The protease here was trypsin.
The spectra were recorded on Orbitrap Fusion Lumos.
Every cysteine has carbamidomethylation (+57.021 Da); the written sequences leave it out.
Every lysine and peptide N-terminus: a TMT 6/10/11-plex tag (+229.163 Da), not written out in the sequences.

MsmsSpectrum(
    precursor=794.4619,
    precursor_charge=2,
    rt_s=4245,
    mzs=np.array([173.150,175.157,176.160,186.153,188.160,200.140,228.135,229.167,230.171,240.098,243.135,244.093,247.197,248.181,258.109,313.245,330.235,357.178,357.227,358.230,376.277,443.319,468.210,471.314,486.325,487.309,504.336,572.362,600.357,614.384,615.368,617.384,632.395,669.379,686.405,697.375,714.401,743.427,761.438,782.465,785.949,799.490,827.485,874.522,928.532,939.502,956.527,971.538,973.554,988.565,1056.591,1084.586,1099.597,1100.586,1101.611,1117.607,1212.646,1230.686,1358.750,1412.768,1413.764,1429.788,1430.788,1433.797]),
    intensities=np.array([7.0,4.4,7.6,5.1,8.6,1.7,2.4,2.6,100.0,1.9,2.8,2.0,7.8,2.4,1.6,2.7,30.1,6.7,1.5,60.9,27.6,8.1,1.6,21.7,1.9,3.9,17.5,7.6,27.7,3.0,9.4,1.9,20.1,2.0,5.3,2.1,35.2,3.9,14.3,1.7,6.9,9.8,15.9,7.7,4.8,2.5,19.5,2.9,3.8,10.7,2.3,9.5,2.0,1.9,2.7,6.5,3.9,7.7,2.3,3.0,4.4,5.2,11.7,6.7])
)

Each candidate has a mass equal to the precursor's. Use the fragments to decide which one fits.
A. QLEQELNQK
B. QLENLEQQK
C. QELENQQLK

Option B: QLENLEQQK.

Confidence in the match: 99%
Assigned peaks: y1 376.277, y2 504.336, y3 632.395, y4 761.438, y5 874.522, y6 988.565, y7 1117.607, y8 1230.686, b1 358.230, b2 471.314, b3 600.357, b4 714.401, b5 827.485, b6 956.527, b7 1084.586, b8 1212.646, y2-18 486.325, y2-17 487.309, y3-18 614.384, y3-17 615.368, y4-18 743.427, y6-17 971.538, y7-18 1099.597, y7-17 1100.586, b4-17 697.375, b6-17 939.502, a1 330.235, a2 443.319, a3 572.362, a4 686.405, a5 799.490, a6 928.532, a7 1056.591, parent-17^2 785.949, int(NL-28) 200.140, int(NL) 228.135, int(EQ-18) 240.098, int(LE) 243.135, int(EN) 244.093, int(EQ) 258.109, int(LEN) 357.178, intact tag 230.171